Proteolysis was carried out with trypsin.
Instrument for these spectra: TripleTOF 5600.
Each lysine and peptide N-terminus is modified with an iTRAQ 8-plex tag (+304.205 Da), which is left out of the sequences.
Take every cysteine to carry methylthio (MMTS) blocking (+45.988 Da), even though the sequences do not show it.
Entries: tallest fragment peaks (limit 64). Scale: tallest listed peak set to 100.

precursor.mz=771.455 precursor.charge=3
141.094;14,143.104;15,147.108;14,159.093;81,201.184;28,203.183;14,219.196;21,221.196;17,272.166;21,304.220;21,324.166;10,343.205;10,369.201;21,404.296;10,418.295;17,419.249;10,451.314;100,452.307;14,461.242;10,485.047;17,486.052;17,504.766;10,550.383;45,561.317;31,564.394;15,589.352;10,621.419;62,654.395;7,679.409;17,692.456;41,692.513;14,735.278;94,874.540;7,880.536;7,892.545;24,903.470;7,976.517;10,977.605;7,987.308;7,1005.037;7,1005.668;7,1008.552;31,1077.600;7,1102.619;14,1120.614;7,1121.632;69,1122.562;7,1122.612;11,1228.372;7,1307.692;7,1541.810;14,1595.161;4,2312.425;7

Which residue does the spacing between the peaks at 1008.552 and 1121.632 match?
Difference 113.080, in line with leucine or isoleucine (L/I) (residue mass 113.084).

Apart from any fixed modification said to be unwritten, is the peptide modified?
No, there is none to report.

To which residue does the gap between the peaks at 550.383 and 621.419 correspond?
Peak-to-peak difference 71.036; matches alanine (A), residue mass 71.037.

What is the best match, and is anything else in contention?
1. IFNTNNLWISLAAVK [near certain, 99%]

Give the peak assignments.
imm. W: 159.09
b1: 418.30
y1: 451.31
y2: 550.38
y3: 621.42
b3: 679.41
y4: 692.46
y7: 1005.67
b6: 1008.55
b7: 1121.63
b8: 1307.69

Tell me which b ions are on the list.
b1, b3, b6, b7 and b8.